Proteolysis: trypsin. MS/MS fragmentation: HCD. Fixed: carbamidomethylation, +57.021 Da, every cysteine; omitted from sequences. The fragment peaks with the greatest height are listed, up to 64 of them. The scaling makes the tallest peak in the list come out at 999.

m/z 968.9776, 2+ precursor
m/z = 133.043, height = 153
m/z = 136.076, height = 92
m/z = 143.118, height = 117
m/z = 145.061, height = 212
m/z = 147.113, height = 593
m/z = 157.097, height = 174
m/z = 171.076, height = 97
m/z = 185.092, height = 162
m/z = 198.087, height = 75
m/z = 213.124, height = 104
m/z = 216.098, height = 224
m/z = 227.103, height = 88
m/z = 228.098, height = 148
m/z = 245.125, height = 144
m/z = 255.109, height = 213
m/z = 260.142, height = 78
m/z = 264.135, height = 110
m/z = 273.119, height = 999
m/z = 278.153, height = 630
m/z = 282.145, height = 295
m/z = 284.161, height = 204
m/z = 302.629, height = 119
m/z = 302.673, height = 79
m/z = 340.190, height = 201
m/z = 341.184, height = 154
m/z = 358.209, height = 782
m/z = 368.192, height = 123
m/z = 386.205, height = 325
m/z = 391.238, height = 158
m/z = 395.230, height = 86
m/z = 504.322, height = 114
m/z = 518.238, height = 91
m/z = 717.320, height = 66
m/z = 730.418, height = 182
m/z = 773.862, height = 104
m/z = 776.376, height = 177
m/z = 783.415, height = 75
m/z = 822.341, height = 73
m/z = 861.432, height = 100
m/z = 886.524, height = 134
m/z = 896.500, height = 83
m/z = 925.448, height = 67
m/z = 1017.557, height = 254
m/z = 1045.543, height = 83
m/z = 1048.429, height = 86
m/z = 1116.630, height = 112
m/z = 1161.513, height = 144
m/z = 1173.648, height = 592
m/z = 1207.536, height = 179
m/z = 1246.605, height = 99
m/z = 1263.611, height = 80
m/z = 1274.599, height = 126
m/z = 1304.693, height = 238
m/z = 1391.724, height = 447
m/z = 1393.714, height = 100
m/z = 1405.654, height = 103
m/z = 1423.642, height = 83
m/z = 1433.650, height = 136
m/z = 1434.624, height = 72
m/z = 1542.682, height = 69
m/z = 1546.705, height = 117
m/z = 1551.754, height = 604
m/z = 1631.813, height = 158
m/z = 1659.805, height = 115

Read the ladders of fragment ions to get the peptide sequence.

Converting the precursor at m/z 968.9776 (2+) to neutral mass gives 1935.941 Da.

y series from the C-terminal end, starting value H2O + H+ (19.018):
y1 147.113: +128.095 = K
y2 278.153: +131.040 = M
y3 391.238: +113.085 = L/I
y4 504.322: +113.084 = L/I
y6 730.418: +226.096 = perhaps E + P (order unknown)
y7 886.524: +156.106 = R
y8 1017.557: +131.033 = M
y9 1116.630: +99.073 = V
y10 1173.648: +57.018 = G
y11 1304.693: +131.045 = M
y12 1391.724: +87.031 = S
y13 1551.754: +160.030 = C(+57.02)
Going from the last y ion to the whole peptide (MH+): 385.19 = an unresolved gap

b series read N-terminus first; origin at a proton (1.007):
b2 145.061: +144.054 = perhaps G + S (order unknown)
b3 216.098: +71.037 = A
b4 273.119: +57.021 = G
b5 386.205: +113.086 = L/I
b? 1207.536: +821.331 = an unresolved gap
b? 1433.650: +226.114 = perhaps E + P (order unknown)
b? 1659.805: +226.155 = possibly L/I + L/I
From the last b ion to the whole peptide (MH+ - H2O): 259.13 = perhaps K + M (order unknown)

From these steps alone: [gap 144.054]AGLCSMGVMR[gap 226.114]LLMK. Each L may be isoleucine.

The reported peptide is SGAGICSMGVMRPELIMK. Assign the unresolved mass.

144.054 Da is SG, whose residues add up to 144.053.
226.114 Da is PE, whose residues add up to 226.095.
The whole peptide comes to 1935.940 Da, against 1935.941 measured.

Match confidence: 0.99
Marked peaks: 133.043 -> imm. C(cam) | 145.061 -> b2 | 147.113 -> y1 | 157.097 -> internal GV | 198.087 -> b3-H2O | 216.098 -> b3 | 227.103 -> internal PE | 245.125 -> a4 | 255.109 -> b4-H2O | 260.142 -> y2-H2O | 273.119 -> b4 | 278.153 -> y2 | 358.209 -> a5 | 368.192 -> b5-H2O | 386.205 -> b5 | 391.238 -> y3 | 504.322 -> y4 | 717.320 -> b14++ | 730.418 -> y6 | 773.862 -> b15++ | 776.376 -> y13++ | 861.432 -> y15++ | 886.524 -> y7 | 1017.557 -> y8 | 1116.630 -> y9 | 1173.648 -> y10 | 1207.536 -> b12 | 1304.693 -> y11 | 1391.724 -> y12 | 1433.650 -> b14 | 1546.705 -> b15 | 1551.754 -> y13 | 1631.813 -> a16 | 1659.805 -> b16